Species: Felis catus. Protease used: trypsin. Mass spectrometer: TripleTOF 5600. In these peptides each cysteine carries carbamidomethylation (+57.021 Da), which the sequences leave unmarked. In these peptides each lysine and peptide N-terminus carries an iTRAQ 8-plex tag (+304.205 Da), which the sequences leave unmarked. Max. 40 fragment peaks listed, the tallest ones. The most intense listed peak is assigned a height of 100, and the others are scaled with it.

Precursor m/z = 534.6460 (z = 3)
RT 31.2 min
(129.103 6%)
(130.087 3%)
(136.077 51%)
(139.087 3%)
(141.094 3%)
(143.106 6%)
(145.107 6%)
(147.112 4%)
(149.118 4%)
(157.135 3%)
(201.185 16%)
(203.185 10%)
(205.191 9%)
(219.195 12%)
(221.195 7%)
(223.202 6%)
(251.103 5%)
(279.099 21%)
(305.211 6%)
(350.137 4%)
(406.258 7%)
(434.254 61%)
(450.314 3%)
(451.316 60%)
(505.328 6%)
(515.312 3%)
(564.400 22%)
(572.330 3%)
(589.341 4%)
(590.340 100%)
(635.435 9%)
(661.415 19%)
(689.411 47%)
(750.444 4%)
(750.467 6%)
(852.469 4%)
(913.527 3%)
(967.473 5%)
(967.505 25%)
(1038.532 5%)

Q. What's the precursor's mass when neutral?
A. Multiplying (m/z − 1.00728) by 3 gives a neutral mass of 1600.916 Da.

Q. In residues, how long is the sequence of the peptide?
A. Length: 9 residues.

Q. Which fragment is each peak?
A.
imm(Y): 136.077
YD-CO internal: 251.103
YD internal: 279.099
cleaved tag: 305.211
a1: 406.258
b1: 434.254
y1: 451.316
a2: 505.328
b2-H2O: 515.312
y2: 564.400
b3-H2O: 572.330
b3: 590.340
y3: 635.435
a4: 661.415
b4: 689.411
y4: 750.467
b5: 852.469
y5: 913.527
b6: 967.505
b7: 1038.532

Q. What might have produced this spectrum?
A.
* EVGVYDALK: very high

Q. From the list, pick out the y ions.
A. y1, y2, y3, y4 and y5.

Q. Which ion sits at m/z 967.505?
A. The ion observed at m/z 967.505 is b6. It represents the first 6 residues (EVGVYD), charge 1+.

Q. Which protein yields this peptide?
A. Malate dehydrogenase, cytoplasmic (MDH1, Q7YRU4), residues 206 to 214.